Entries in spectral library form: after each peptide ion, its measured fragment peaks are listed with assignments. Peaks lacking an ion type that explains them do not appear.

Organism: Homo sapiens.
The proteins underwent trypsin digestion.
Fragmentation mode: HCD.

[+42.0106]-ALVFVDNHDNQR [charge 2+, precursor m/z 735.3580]
<peaks>
mz 120.081 abund 10 (immonium F)
mz 175.119 abund 13 (y1)
mz 199.144 abund 96 (a2)
mz 209.128 abund 14 (b2-H2O)
mz 213.159 abund 4 (internal LV)
mz 219.148 abund 13 (internal VF-CO)
mz 227.138 abund 100 (b2)
mz 247.143 abund 13 (internal VF)
mz 298.212 abund 3 (a3)
mz 303.177 abund 5 (y2)
mz 308.196 abund 8 (b3-H2O)
mz 326.206 abund 47 (b3)
mz 392.177 abund 5 (y6++)
mz 400.193 abund 3 (y3-NH3)
mz 417.219 abund 28 (y3)
mz 441.175 abund 3 (y7-NH3++)
mz 449.690 abund 9 (y7++)
mz 473.274 abund 9 (b4)
mz 499.224 abund 9 (y8++)
mz 532.246 abund 14 (y4)
mz 564.246 abund 5 (y9-NH3++)
mz 572.758 abund 15 (y9++)
mz 622.292 abund 11 (y10++)
mz 669.304 abund 15 (y5)
mz 766.321 abund 5 (y6-NH3)
mz 783.347 abund 43 (y6)
mz 881.348 abund 7 (y7-NH3)
mz 898.373 abund 54 (y7)
mz 980.419 abund 5 (y8-NH3)
mz 997.442 abund 41 (y8)
mz 1127.484 abund 8 (y9-NH3)
mz 1144.509 abund 79 (y9)
mz 1226.557 abund 4 (y10-NH3)
mz 1243.578 abund 36 (y10)
</peaks>
Confidence: almost certain

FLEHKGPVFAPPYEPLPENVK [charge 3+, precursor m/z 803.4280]
<peaks>
mz 110.072 abund 43 (immonium H)
mz 120.081 abund 100 (immonium F)
mz 129.102 abund 63 (y1-H2O)
mz 130.086 abund 22 (y1-NH3)
mz 136.076 abund 36 (immonium Y)
mz 147.113 abund 30 (y1)
mz 227.103 abund 25 (internal EP)
mz 233.129 abund 22 (internal PY-CO)
mz 233.165 abund 36 (a2)
mz 246.181 abund 12 (y2)
mz 261.124 abund 18 (internal PY)
mz 261.159 abund 16 (b2)
mz 266.162 abund 14 (internal HK)
mz 341.145 abund 36 (internal PEN)
mz 360.225 abund 13 (y3)
mz 390.164 abund 22 (internal PYE)
mz 440.213 abund 17 (internal PENV)
mz 487.219 abund 43 (internal PPYE)
mz 499.265 abund 15 (a4)
mz 527.260 abund 13 (b4)
mz 586.319 abund 97 (y5)
mz 641.837 abund 73 (y11++)
mz 655.357 abund 12 (b5)
mz 697.356 abund 29 (internal PPYEPL)
mz 796.456 abund 74 (y7)
mz 908.491 abund 14 (b8)
mz 1126.607 abund 30 (b10)
mz 1185.617 abund 32 (y10)
mz 1282.676 abund 20 (y11)
</peaks>
Confidence: almost certain